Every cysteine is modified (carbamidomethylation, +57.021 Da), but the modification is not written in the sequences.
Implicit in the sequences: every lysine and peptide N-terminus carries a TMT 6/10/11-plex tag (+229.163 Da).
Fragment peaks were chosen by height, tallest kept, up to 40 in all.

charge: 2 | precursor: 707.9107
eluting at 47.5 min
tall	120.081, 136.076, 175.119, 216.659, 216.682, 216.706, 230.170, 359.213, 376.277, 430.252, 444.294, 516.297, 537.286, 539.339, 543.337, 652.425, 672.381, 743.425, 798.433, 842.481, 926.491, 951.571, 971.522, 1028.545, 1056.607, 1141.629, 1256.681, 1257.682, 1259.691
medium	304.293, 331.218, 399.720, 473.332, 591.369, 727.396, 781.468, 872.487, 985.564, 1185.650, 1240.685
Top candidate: EALEAVEGLVR, 0.99
Mods: only the fixed ones; Molecular formula: C59[13C]4H108N15[15N]O20; Intensity explained: 48%; Bond coverage: 10 of 10; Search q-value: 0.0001; Species: Rattus norvegicus; Neutral mass: 1413.807 Da; Residues the ladder does not order: none
Marked peaks: y1 175.12, y4 444.29, y8 872.49, y9 985.56, y10 1056.61, b1 359.21, b2 430.25, b3 543.34, b4 672.38, b5 743.43, b6 842.48, b7 971.52, b8 1028.55, b9 1141.63, b10 1240.69, a1 331.22, tag ion 230.17

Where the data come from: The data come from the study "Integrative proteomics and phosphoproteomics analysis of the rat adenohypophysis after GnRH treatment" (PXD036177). The analysed material came from Rattus norvegicus. Sample details: material: adenohypophysis; multiplexed conditions: negative control and GnRH (gonadorelin) treated. Digestion enzyme: trypsin. The mass spectrometer used was Q Exactive HF, with HCD as the fragmentation method.